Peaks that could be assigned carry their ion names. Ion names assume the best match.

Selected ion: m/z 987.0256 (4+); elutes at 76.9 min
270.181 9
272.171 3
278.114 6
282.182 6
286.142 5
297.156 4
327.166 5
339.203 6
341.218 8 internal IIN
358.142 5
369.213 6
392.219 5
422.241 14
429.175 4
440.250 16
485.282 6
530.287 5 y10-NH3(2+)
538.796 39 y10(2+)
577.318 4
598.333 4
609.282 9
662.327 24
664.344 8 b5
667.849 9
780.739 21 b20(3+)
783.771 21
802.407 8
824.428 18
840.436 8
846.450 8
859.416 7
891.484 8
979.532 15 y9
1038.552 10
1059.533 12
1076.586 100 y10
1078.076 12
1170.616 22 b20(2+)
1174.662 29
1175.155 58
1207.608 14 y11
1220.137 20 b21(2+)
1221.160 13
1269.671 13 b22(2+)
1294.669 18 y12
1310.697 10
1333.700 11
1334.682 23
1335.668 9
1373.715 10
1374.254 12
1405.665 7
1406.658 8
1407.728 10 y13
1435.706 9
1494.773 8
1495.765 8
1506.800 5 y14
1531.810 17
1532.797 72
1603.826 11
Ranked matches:
* HYLHIIESKPLYPVIYDSNGVVLSMPPIINGNHSK (prob. 60%)
* anything else (prob. 40%)
Measured neutral mass: 3944.073 Da

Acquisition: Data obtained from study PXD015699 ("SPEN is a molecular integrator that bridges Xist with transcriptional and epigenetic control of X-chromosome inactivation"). The sample under study is from Mus musculus. Sample conditions: material: nuclear extract; extract: GFP-trap immunoprecipitate. Cleavage enzyme: trypsin. Setup: Q Exactive HF-X, HCD.